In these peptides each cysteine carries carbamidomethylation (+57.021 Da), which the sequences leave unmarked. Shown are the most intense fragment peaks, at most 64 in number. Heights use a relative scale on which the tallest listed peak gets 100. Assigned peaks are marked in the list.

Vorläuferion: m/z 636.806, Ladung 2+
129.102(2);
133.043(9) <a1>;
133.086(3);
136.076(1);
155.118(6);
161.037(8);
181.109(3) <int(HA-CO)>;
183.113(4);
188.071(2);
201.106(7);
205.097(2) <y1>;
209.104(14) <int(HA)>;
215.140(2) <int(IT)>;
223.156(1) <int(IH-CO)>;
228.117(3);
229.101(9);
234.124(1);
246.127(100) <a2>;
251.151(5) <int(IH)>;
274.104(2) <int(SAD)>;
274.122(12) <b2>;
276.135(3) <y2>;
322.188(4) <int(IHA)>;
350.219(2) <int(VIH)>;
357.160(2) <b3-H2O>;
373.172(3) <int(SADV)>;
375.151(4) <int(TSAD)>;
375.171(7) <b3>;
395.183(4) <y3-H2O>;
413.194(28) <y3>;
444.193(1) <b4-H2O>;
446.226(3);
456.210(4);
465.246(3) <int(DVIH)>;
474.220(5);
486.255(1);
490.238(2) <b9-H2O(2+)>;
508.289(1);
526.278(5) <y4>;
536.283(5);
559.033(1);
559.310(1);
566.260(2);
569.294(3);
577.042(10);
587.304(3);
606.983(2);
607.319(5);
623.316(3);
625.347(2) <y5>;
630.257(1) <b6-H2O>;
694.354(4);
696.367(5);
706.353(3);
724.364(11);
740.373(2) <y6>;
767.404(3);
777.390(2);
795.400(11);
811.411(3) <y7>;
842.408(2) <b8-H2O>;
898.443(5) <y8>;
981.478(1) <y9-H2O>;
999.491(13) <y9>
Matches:
- CITSADVIHAW: 99%
Modified residues: only the fixed ones
Formula: C56H85N15O17S
Backbone bonds with an ion: 9 of 10
From protein: Cytochrome c oxidase subunit 2 (ctc-2, P24894)
Organism: Caenorhabditis elegans

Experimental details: The sample under study is from Caenorhabditis elegans. Conditions of this sample: strain: syp-4::ha(ie29); gfp::cosa-1(meIs8); genotype: HA-tagged SYP-4, GFP-tagged COSA-1; material: meiotic nuclei from germline; time: young adult (48 hours after L1); medium: peptone-enriched nematode growth medium with E. coli OP50; treatment: bait: anti-HA antibody (SYP-4::HA); extract: anti-HA immunoprecipitation, in-gel digestion. The digest was prepared with chymotrypsin.